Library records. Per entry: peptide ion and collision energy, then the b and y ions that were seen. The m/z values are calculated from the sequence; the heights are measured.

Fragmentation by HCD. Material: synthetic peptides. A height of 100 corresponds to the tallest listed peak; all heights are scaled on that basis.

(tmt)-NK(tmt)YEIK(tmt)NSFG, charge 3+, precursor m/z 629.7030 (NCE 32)
223.108 7 y(2)
344.213 22 b(1)
351.239 32 b(2)++
432.771 27 b(3)++
497.292 100 b(4)++
553.834 41 b(5)++
732.463 10 b(6)++
772.448 20 y(9)++
781.441 24 y(5)
894.525 24 y(6)
993.577 7 b(4)
1023.567 10 y(7)
1186.631 12 y(8)

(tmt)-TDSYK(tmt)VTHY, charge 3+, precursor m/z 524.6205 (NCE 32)
182.081 3 y(1)
319.140 21 y(2)
420.188 6 y(3)
446.245 9 b(2)
519.256 2 y(4)
527.303 68 b(5)++
533.277 9 b(3)
563.808 4 y(7)++
576.837 53 b(6)++
627.361 100 b(7)++
695.890 7 b(8)++

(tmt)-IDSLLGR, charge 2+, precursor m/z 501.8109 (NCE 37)
175.119 47 y(1)
232.140 8 y(2)
343.254 14 b(1)
345.224 5 y(3)
458.281 50 b(2)
545.341 100 y(5)
658.397 69 b(4)
660.367 29 y(6)
771.481 25 b(5)
828.503 17 b(6)

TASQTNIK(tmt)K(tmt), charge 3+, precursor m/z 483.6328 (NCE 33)
173.092 27 b(2)
367.270 36 y(2)++
376.276 21 y(1)
423.812 22 y(3)++
480.834 42 y(4)++
531.358 100 y(5)++
595.387 22 y(6)++
638.903 93 y(7)++
674.422 7 y(8)++

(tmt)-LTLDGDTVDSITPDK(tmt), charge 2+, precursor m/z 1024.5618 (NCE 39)
343.254 41 b(1)
376.276 100 y(1)
444.302 36 b(2)
491.303 5 y(2)
557.386 14 b(3)
588.355 88 y(3)
672.413 67 b(4)
689.403 30 y(4)
729.434 6 b(5)
802.487 5 y(5)
844.461 37 b(6)
889.519 23 y(6)
945.509 13 b(7)
1004.546 7 y(7)
1044.578 7 b(8)
1103.615 2 y(8)
1159.604 24 b(9)
1204.662 4 y(9)
1246.636 12 b(10)
1359.720 4 b(11)
1376.711 5 y(11)
1460.768 3 b(12)